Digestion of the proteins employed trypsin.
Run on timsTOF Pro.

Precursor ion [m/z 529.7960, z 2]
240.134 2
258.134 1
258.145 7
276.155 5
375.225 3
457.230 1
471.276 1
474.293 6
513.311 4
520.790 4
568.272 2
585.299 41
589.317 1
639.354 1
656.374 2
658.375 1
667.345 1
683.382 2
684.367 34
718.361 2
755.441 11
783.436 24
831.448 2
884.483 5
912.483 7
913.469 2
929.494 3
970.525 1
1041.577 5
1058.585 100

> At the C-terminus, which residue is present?
Residue: lysine (K).

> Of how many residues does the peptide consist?
The peptide has 9 residues.

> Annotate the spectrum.
276.16  y2
375.23  y3
474.29  y4
589.32  y5
718.36  y6
831.45  y7
585.30  b5
684.37  b6
783.44  b7
912.48  b8
258.15  y2-H2O
970.53  y8-NH3
568.27  b5-NH3
667.35  b6-NH3
656.37  a6
755.44  a7
884.48  a8
520.79  precursor-H2O++
1058.59  precursor
457.23  internal IEDV

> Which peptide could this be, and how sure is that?
1. ARIEDVVEK 99%

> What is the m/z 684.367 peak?
The peak at m/z 684.367 belongs to b6, i.e. the first 6 residues (ARIEDV), charge 1+.

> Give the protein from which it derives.
chorismate mutase (CCNA_01173, A0A0H3C6N4), residues 62 to 70.

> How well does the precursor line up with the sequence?
The deviation from the calculated m/z of 529.7957 is +0.6 ppm.